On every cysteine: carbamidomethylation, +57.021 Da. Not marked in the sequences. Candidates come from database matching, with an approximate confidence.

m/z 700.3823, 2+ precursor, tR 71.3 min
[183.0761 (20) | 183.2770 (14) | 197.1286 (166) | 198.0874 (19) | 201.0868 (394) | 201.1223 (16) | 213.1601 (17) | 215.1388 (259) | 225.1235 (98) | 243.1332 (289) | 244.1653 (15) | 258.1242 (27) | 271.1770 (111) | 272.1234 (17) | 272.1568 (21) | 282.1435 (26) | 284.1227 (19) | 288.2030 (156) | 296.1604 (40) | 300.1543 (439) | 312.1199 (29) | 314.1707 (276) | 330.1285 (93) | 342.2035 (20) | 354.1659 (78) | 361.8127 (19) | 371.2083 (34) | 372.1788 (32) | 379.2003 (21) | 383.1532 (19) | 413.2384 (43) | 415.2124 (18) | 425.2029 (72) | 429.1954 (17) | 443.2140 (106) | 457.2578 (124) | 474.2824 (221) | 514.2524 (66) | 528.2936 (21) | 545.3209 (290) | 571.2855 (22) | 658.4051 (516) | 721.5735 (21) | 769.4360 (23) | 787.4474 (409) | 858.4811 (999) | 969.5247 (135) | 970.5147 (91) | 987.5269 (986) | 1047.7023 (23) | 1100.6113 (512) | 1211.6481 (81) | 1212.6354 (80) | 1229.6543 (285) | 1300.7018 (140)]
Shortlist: {"VAELEAELAWLR": "99%"}
Modifications: none; Formula: C64H102N16O19; Calculated monoisotopic mass: 1398.7507 Da; Precursor error: -0.5 ppm; Bond coverage: 10 of 11; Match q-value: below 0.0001; Protein match: Flagellar attachment zone protein 1 conserved domain-containing protein (LMXM_22_1320, E9AVW4); Location: 779-790; Taxon: Leishmania mexicana; Order taken from the database: L11-R12
Labelled peaks: 288.2030: y2 | 474.2824: y3 | 545.3209: y4 | 658.4051: y5 | 787.4474: y6 | 858.4811: y7 | 987.5269: y8 | 1100.6113: y9 | 1229.6543: y10 | 1300.7018: y11 | 300.1543: b3 | 413.2384: b4 | 271.1770: y2-NH3 | 457.2578: y3-NH3 | 528.2936: y4-NH3 | 769.4360: y6-H2O | 969.5247: y8-H2O | 1211.6481: y10-H2O | 1212.6354: y10-NH3 | 282.1435: b3-H2O | 183.0761: internal AE-H2O | 201.0868: internal AE | 215.1388: internal EL-CO | 225.1235: internal EL-H2O | 243.1332: internal EL | 258.1242: internal AW | 296.1604: internal AEL-H2O | 312.1199: internal EAE-H2O | 314.1707: internal AEL | 330.1285: internal EAE | 354.1659: internal ELE-H2O | 371.2083: internal LAW | 372.1788: internal ELE | 443.2140: internal AELE

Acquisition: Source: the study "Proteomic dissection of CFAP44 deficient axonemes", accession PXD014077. Sample species: Leishmania mexicana MHOM/GT/2001/U1103. Promastigotes extracted with 1% octylglucoside, then 1M NaCl; flagellar skeletons purified by sucrose gradient centrifugation; FASP tryptic digestion; LC-MS/MS on Q Exactive; label-free quantitation (SINQ). Experimental condition: strain: MHOM/GT/2001/U1103 Cas9 T7; material: flagellar skeletons (axonemes) of promastigotes; genotype: parental (Cas9 T7); extract: detergent- and salt-insoluble flagellar skeleton fraction. Digestion: trypsin. The instrument was Q Exactive, and the fragmentation method was HCD.